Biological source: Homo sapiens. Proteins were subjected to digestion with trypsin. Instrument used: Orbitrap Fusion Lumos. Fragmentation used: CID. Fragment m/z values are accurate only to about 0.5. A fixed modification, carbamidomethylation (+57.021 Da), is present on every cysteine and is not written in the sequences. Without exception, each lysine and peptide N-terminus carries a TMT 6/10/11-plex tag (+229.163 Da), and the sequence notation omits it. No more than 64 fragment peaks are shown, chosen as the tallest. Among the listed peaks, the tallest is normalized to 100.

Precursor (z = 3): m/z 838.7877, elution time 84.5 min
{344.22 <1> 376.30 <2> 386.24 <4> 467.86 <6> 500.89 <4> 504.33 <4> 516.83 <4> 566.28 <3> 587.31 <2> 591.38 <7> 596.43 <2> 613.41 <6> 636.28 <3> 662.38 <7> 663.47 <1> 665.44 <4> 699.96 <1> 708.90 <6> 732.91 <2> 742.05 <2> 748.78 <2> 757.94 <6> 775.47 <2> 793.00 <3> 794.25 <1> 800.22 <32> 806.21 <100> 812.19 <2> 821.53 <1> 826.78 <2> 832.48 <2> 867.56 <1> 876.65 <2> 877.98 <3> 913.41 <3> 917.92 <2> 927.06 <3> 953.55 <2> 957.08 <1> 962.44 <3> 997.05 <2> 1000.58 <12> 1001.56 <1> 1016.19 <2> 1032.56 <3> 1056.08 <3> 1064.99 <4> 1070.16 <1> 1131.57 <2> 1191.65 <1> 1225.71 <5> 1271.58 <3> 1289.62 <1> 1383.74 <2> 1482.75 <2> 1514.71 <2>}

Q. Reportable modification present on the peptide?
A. Yes, it bears phosphorylation on S4.

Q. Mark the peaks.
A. y1 +K (376.30), y3 +GA (504.33), y4 +S (591.38), y5 +A (662.38), y6 +L (775.47), y7 +G (832.48), y9 +PA (1000.58), y9++ (500.89), y11 +PQ (1225.71), y11++ (613.41), y13 +GT (1383.74), y14 +V (1482.75), y14++ (742.05), y17++ +GPD (876.65), y20++ +PLS[+79.9663] (1064.99), b1 +R (386.24), b7 (1032.56), b7++ (516.83), b8 +V (1131.57), b8++ (566.28), b10 +GT (1289.62), b12 +PQ (1514.71), b16++ (927.06), b17++ +A (962.44), y20-H3PO4++ (1016.19), y20-H2O++ (1056.08), b4-H3PO4 (665.44), b7-H3PO4++ (467.86), b10-H3PO4 (1191.65), b10-H2O (1271.58), b10-H2O++ (636.28), b12-H3PO4++ (708.90), b14-H3PO4++ (793.00), b16-H3PO4++ (877.98), b17-H3PO4++ (913.41), b18-H2O++ (997.05), prec-H3PO4+++ (806.21), y5 M+1 (663.47), y9 M+1 (1001.56)

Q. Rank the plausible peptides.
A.
#1 RPLS[+79.9663]GPDVGTPQPAGLASGAK (confidence 0.90)

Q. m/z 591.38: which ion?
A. m/z 591.38 represents y4, namely the last 4 residues (SGAK), charge 1+.

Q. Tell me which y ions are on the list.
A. y1, y3, y4, y5, y6, y7, y9, y11, y13, y14, y17 and y20.

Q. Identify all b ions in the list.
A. b1, b7, b8, b10, b12, b16 and b17.

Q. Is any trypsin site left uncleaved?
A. Zero.